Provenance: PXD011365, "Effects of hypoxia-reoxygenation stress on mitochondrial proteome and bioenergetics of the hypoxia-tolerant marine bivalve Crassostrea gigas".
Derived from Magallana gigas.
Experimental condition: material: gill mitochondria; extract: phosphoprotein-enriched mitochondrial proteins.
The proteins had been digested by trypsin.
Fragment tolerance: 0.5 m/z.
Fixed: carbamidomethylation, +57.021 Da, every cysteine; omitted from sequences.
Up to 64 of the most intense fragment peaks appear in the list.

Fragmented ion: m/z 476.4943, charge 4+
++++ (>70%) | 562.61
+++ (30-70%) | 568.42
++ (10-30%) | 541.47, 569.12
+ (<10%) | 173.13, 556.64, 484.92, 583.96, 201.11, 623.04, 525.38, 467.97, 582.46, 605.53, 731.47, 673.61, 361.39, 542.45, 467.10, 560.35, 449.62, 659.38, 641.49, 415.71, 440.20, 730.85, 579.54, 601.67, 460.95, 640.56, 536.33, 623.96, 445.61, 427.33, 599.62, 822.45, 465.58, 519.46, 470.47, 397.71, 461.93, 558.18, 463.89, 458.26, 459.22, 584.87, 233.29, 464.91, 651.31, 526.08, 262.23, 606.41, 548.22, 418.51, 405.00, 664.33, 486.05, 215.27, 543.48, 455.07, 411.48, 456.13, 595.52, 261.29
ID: TVELDTYLDDKAVQHR, 99%
Formula: C82H131N23O29
Theoretical neutral mass: 1901.9483 Da
Precursor error: -0.1 ppm
Bond coverage: 5 of 15
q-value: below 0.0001
Order not shown by the fragments: T1-V2, E3-D5, D9-R16
Annotated peaks:
173.13 a2
201.11 b2
415.71 y10^3+
484.92 y8^2+
541.47 y9^2+
568.42 y14^3+
623.04 y10^2+
659.38 b6
673.61 y11^2+